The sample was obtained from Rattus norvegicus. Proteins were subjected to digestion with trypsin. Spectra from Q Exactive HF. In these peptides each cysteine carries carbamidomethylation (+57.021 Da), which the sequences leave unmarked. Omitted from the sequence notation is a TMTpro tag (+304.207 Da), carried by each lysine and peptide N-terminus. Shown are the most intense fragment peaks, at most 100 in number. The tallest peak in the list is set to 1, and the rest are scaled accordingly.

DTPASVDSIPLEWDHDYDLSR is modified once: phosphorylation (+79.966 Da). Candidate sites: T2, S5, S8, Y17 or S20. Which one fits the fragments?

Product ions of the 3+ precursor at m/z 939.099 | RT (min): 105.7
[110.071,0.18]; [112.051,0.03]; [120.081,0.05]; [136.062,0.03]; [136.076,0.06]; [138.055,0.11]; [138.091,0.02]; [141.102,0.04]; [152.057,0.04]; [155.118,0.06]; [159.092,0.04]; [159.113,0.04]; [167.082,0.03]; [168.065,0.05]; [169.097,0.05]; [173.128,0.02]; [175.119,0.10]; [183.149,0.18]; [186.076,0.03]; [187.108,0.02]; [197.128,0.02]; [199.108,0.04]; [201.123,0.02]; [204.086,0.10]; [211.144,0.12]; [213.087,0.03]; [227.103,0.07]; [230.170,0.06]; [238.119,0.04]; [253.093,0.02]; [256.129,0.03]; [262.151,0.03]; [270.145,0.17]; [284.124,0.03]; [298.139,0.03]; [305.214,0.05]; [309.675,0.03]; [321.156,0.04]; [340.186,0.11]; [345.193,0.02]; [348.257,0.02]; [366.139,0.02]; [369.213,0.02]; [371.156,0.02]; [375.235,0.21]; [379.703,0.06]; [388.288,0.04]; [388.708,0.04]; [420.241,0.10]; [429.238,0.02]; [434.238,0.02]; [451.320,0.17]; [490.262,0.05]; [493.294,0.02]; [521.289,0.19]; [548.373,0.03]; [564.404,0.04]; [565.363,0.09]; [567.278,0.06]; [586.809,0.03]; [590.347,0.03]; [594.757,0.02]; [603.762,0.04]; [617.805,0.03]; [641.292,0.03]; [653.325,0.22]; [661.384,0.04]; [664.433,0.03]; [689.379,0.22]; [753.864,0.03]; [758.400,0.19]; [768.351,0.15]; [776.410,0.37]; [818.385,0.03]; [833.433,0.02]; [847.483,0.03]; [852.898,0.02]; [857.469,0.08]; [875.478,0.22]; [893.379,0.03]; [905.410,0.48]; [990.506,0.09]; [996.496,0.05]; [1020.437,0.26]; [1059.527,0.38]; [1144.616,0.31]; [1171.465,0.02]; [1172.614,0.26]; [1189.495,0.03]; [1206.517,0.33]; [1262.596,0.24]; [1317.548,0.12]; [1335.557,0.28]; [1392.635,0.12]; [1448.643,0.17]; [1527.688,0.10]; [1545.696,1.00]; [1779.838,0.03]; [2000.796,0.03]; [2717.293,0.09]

The position is S8, as in DTPASVDS[+79.9663]IPLEWDHDYDLSR. When tested against b5 at 776.410, b6 at 875.478 and b7 at 990.506, the placement at S8 holds and the placement at S5 does not. Ion(s) b4 at 689.379, b5 at 776.410 and b6 at 875.478: match for S8, no match for T2. A fit to y7 at 905.410, y9 at 1206.517 and y12 at 1545.696 is obtained with S8 and not with Y17.

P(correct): 0.99
Peaks accounted for: y1 at 175.119, y2 at 262.151, y3 at 375.235, y4 at 490.262, y5 at 653.325, y6 at 768.351, y7 at 905.410, y8 at 1020.437, y9 at 1206.517, y9^2 at 603.762, y10 at 1335.557, y11 at 1448.643, y12 at 1545.696, b1 at 420.241, b2 at 521.289, b4 at 689.379, b5 at 776.410, b6 at 875.478, b7 at 990.506, y9-NH3 at 1189.495, y9-H2O^2 at 594.757, y10-H2O at 1317.548, y12-H2O at 1527.688, b5-H2O at 758.400, b6-H2O at 857.469, b8-H3PO4 at 1059.527, b9-H3PO4 at 1172.614, a2 at 493.294, a3 at 590.347, a4 at 661.384, a6 at 847.483, int PA-CO at 141.102, int SV-CO at 159.113, int PA at 169.097, int LS-CO at 173.128, int IP-CO at 183.149, int SV at 187.108, int TP at 199.108, int LS at 201.123, int IP at 211.144, int PAS-H2O at 238.119, int DH at 253.093, int PAS at 256.129, int TPA at 270.145, int PLE at 340.186, int PLEWD at 641.292, immonium H at 110.071, immonium Y at 136.076, immonium W at 159.092, tag ion at 305.214